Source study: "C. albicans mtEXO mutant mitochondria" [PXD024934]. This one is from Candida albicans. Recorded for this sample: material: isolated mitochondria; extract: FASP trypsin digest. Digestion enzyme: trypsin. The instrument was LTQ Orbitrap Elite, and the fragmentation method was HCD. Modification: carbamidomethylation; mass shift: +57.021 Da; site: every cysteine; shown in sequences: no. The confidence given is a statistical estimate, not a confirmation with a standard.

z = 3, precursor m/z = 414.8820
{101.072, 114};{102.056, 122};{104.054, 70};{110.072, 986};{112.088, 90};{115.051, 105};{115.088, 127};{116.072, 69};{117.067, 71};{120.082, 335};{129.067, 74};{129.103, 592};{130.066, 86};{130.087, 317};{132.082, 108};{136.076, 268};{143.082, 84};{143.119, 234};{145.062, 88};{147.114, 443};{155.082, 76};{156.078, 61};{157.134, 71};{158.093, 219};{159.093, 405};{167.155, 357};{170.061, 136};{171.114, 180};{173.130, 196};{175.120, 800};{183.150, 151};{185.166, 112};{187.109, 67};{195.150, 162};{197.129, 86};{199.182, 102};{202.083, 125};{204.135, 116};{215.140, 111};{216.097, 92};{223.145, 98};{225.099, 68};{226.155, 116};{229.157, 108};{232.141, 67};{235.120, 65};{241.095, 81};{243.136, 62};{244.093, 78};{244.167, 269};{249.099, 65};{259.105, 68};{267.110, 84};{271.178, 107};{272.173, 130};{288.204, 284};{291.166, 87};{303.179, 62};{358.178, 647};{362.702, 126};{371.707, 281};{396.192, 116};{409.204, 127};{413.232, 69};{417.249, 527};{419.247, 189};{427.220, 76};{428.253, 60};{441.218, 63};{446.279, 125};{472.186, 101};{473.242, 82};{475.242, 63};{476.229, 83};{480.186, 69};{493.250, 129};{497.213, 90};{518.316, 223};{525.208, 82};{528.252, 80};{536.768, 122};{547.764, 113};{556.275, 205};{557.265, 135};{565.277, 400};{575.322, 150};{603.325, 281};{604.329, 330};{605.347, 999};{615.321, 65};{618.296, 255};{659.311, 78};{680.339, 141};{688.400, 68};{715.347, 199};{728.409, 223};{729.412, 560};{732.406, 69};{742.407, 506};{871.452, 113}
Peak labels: 175.120 y(1) | 288.204 y(2) | 419.247 y(3) | 518.316 y(4) | 605.347 y(5) | 303.179 y(5)++ | 742.407 y(6) | 371.707 y(6)++ | 871.452 y(7) | 493.250 y(8)++ | 536.768 y(9)++ | 358.178 y(9)+++ | 565.277 y(10)++ | 171.114 b(2) | 158.093 y(1)-NH3 | 271.178 y(2)-NH3 | 362.702 y(6)-H2O++ | 427.220 y(7)-H2O++ | 528.252 y(9)-NH3++ | 556.275 y(10)-H2O++ | 143.119 a(2) | 409.204 parent-NH3+++ | 241.095 internal GSN-H2O | 259.105 internal GSN | 102.056 imm(E) | 104.054 imm(M) | 110.072 imm(H) | 112.088 imm(R-NH3)
Best candidate: LGSNEHSVMLR
Conf.: 0.99
Mods: none
Chemical formula: C51H87N17O17S
Calculated monoisotopic mass: 1241.6187 Da
Explained intensity: 41%
Bond coverage: 10 of 10
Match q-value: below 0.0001
Protein: Spa2p (SPA2, A0A1D8PFH4)
Protein positions: 546-556
Species: Candida albicans
Measured neutral mass: 1241.624 Da
Order not fixed by the main ion series: none